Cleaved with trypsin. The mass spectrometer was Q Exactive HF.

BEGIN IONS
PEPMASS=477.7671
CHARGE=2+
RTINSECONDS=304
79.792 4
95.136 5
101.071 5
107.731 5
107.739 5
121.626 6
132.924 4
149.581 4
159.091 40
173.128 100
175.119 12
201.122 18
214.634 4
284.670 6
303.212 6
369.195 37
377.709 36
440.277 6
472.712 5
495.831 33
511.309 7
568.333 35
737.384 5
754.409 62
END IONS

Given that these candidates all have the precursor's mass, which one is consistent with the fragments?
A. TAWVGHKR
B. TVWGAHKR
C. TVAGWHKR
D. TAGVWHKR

TVWGAHKR, choice B. How many b and y ions does each candidate match? 3 for A, 9 for B, 6 for C and 3 for D.

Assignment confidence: 99%
What each peak is: 175.119: y1, 303.212: y2, 440.277: y3, 511.309: y4, 568.333: y5, 284.670: y5²⁺, 754.409: y6, 377.709: y6²⁺, 201.122: b2, 737.384: y6-NH3, 369.195: b3-H2O, 173.128: a2, 159.091: immonium W